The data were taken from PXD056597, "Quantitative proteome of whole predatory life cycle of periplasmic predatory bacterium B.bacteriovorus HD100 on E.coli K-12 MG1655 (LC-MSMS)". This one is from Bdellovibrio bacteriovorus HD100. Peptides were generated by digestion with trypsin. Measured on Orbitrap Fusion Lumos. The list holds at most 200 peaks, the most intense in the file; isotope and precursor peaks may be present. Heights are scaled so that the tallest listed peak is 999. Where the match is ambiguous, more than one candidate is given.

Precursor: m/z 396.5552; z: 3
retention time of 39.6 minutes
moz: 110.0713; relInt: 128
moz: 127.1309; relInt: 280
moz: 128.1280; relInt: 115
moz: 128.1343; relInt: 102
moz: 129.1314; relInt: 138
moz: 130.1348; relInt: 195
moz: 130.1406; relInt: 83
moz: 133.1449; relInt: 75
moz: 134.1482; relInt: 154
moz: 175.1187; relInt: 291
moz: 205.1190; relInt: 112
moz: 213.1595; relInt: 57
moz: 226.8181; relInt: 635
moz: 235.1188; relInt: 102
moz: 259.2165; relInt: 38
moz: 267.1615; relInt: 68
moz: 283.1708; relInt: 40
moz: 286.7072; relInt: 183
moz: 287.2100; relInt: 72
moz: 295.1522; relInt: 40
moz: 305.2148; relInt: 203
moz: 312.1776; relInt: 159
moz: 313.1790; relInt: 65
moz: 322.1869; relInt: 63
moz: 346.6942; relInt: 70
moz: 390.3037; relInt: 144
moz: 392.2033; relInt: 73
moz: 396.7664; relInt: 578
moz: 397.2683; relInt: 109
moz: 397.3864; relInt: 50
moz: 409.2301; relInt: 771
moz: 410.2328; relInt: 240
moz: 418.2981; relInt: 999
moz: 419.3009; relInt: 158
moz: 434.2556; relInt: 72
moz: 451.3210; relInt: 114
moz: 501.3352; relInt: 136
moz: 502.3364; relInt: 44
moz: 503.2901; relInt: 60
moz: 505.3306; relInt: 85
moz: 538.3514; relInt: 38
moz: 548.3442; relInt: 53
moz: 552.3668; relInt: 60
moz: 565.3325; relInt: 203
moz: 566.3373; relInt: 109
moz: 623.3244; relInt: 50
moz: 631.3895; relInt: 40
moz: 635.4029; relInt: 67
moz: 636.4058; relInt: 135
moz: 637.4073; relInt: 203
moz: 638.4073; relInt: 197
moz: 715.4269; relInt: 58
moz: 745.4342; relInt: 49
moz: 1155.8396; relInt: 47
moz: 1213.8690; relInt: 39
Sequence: [TMTpro]-LM[Oxidation]VDPHR (prob. 99%)
Modified residues: a TMTpro tag on the N-terminus and oxidation on M2; Formula: C45[13C]7H87N13[15N]2O14S; Mass error: -1.3 ppm; Source protein: ADP-heptose synthase (rfaE, Q6MPW9); Protein positions: 195-201; Observed mass: 1186.644 Da; Order not shown by the fragments: V3-D4
Assigned peaks:
- 110.0713: Imm-H
- 127.1309: reporter ion
- 128.1280: reporter ion
- 128.1343: reporter ion
- 129.1314: reporter ion
- 130.1348: reporter ion
- 130.1406: reporter ion
- 133.1449: reporter ion
- 134.1482: reporter ion
- 175.1187: y1
- 205.1190: y3^2+
- 235.1188: PH internal
- 295.1522: y2-17
- 305.2148: intact tag
- 312.1776: y2
- 313.1790: y2 isotope
- 390.3037: a1
- 392.2033: y3-17
- 409.2301: y3
- 410.2328: y3 isotope
- 418.2981: b1
- 419.3009: b1 isotope
- 501.3352: b2-64
- 502.3364: b2-64 isotope
- 565.3325: b2
- 566.3373: b2 isotope
- 623.3244: y5
- 636.4058: a3
- 715.4269: b4-64